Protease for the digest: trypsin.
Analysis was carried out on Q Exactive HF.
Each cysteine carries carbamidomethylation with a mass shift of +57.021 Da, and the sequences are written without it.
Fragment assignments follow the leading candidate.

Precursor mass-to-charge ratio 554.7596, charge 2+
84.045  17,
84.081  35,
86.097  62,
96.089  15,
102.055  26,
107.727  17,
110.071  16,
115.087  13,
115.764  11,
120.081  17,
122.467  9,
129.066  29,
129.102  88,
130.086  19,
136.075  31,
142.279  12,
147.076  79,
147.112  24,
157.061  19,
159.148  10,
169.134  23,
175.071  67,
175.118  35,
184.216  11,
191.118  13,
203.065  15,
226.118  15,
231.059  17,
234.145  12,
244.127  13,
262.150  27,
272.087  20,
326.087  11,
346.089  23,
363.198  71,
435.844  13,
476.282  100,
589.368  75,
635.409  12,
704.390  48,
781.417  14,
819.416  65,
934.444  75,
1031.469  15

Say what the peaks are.
175.12 y1, 262.15 y2, 363.20 y3, 476.28 y4, 589.37 y5, 704.39 y6, 819.42 y7, 934.44 y8, 175.07 b2, 157.06 b2-18, 272.09 b3-18, 147.08 a2, 203.07 internal SD, 231.06 internal DD, 346.09 internal DDD, 86.10 L/I immonium

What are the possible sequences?
SSDDDLLTSR
Probability correct: 0.99

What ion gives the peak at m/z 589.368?
m/z 589.368 is assigned as y5, that is, the last 5 residues (LLTSR), charge 1+.